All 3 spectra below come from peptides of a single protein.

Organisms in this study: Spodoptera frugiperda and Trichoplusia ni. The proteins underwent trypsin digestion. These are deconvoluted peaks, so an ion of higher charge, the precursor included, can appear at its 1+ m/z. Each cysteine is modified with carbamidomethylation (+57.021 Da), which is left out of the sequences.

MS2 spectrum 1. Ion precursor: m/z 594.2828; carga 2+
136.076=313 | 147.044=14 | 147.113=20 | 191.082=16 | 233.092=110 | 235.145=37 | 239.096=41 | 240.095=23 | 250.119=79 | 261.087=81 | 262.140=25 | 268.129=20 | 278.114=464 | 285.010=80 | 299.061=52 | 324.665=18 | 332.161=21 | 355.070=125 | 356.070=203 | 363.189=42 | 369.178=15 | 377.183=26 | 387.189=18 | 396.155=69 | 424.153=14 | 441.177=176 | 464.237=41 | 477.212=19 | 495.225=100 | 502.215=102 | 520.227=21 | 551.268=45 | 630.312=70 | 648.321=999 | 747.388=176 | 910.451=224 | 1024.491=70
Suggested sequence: YNYVPSTTDK (confident, 99%)
Ion assignments:
m/z 136.076: imm(Y)
m/z 147.113: y1
m/z 250.119: a2
m/z 261.087: b2-NH3
m/z 262.140: y2
m/z 278.114: b2
m/z 324.665: y6^2
m/z 363.189: y3
m/z 377.183: int. NYV
m/z 387.189: int. PSTT
m/z 424.153: b3-NH3
m/z 441.177: b3
m/z 464.237: y4
m/z 502.215: int. PSTTD
m/z 551.268: y5
m/z 630.312: y6-H2O
m/z 648.321: y6
m/z 747.388: y7
m/z 910.451: y8
m/z 1024.491: y9

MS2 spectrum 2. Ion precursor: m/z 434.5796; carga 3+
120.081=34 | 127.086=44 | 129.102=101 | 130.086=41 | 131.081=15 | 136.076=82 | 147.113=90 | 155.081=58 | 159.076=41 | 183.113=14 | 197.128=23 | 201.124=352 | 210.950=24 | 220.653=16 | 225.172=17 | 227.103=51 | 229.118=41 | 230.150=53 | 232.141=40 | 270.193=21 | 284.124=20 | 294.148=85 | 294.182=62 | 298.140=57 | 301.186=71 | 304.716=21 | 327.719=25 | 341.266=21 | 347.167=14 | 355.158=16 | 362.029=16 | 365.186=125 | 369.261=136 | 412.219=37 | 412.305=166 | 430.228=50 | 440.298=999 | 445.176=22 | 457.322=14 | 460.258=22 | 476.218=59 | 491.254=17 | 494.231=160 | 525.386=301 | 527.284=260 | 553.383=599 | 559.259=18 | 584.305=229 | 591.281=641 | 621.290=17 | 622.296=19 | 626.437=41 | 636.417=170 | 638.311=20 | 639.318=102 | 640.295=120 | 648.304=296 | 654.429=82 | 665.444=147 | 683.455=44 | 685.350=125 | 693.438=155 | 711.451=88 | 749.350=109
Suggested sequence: RIVALTGPEAM(ox)K (confident, 99%)
Ion assignments:
m/z 127.086: b2-NH3^2
m/z 129.102: y1-H2O
m/z 130.086: y1-NH3
m/z 131.081: int. TG-CO
m/z 147.113: y1
m/z 155.081: int. GP
m/z 159.076: int. TG
m/z 220.653: b4^2
m/z 227.103: int. PE
m/z 230.150: y2-CH4SO
m/z 270.193: b2
m/z 284.124: int. GPE
m/z 294.148: y2
m/z 298.140: int. PEA
m/z 301.186: y3-CH4SO
m/z 327.719: b6^2
m/z 341.266: a3
m/z 365.186: y3
m/z 369.261: b3
m/z 412.305: a4
m/z 430.228: y4-CH4SO
m/z 440.298: b4
m/z 445.176: int. PEAM(ox)
m/z 476.218: y4-H2O
m/z 494.231: y4
m/z 525.386: a5
m/z 527.284: y5-CH4SO
m/z 553.383: b5
m/z 584.305: y6-CH4SO
m/z 591.281: y5
m/z 626.437: a6
m/z 636.417: b6-H2O
m/z 648.304: y6
m/z 654.429: b6
m/z 683.455: a7
m/z 685.350: y7-CH4SO
m/z 693.438: b7-H2O
m/z 711.451: b7
m/z 749.350: y7

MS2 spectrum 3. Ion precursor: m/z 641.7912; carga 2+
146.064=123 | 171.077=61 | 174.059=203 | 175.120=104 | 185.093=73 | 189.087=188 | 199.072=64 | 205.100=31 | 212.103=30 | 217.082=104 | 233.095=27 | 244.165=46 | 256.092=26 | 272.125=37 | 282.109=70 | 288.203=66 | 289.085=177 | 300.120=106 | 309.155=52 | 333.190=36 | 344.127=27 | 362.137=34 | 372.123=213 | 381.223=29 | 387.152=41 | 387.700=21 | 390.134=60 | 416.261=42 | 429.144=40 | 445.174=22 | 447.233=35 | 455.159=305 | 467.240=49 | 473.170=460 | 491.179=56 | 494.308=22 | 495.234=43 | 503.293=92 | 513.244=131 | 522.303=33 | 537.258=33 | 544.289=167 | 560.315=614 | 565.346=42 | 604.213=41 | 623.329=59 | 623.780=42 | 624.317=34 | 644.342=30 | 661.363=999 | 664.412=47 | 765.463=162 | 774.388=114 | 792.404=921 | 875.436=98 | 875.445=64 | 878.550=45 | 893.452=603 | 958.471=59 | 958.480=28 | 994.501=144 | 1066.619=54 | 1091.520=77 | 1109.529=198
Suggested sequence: (ac)-MDTTMTGSQIR (confident, 99%)
Ion assignments:
m/z 146.064: a1
m/z 174.059: b1
m/z 175.120: y1
m/z 189.087: int. DT-CO
m/z 199.072: int. DT-H2O
m/z 205.100: int. TM-CO
m/z 217.082: int. DT
m/z 233.095: int. TM
m/z 288.203: y2
m/z 289.085: b2
m/z 362.137: a3
m/z 372.123: b3-H2O
m/z 387.700: y7-H2O^2
m/z 390.134: b3
m/z 416.261: y3
m/z 447.233: y8^2
m/z 473.170: b4-H2O
m/z 491.179: b4
m/z 503.293: y4
m/z 560.315: y5
m/z 604.213: b5-H2O
m/z 644.342: y6-NH3
m/z 661.363: y6
m/z 774.388: y7-H2O
m/z 792.404: y7
m/z 875.436: y8-H2O
m/z 893.452: y8
m/z 994.501: y9
m/z 1091.520: y10-H2O
m/z 1109.529: y10

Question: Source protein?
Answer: Alanine--tRNA ligase (LOC113501557, A0A7E5WDQ2, Trichoplusia ni).

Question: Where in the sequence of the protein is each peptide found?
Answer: MDTTMTGSQIR (1-11), YNYVPSTTDK (486-495), RIVALTGPEAMK (751-762).

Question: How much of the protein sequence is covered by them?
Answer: 33 of 966 residues; coverage 3%.